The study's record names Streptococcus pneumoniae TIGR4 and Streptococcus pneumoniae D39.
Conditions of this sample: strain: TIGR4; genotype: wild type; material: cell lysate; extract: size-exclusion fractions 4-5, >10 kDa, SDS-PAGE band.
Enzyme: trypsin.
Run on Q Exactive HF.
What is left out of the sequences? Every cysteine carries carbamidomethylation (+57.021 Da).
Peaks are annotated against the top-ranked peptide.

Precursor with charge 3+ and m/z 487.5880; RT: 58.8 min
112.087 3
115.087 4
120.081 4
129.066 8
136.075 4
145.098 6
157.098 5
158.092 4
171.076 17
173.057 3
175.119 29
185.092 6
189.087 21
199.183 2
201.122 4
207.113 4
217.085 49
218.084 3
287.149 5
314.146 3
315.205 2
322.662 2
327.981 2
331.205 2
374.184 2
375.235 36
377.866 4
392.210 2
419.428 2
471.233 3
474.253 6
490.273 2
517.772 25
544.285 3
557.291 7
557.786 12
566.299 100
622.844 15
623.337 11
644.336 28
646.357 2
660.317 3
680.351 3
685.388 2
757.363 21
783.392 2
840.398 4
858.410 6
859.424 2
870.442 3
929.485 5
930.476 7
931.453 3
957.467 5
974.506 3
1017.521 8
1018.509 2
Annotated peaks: imm R-NH3 (112.087); imm F (120.081); int PS-CO (157.098); y_1-NH3 (158.092); int GD (173.057); y_1 (175.119); int PS (185.092); a_2 (189.087); int TV (201.122); b_2 (217.085); y_3 (375.235); y_10+++ (377.866); y_7-NH3++ (392.210); y_8++ (474.253); y_9++ (517.772); y_10-H2O++ (557.291); y_10-NH3++ (557.786); y_10++ (566.299); y_11++ (622.844); y_6 (644.336); y_12++ (680.351); y_8-H2O (929.485); y_8-NH3 (930.476); y_9-NH3 (1017.521)
Best candidate: TDIPSFRPGDTVR
Reliability: 0.99
Competing matches: none close
PTMs: none
Formula: C63H101N19O21
Error: +0.2 ppm
Backbone bonds with an ion: 8 of 12
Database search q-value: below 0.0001
Protein match: Large ribosomal subunit protein bL19 (rplS, Q04K32)
Order taken from the database: F6-R7, P8-D10, T11-V12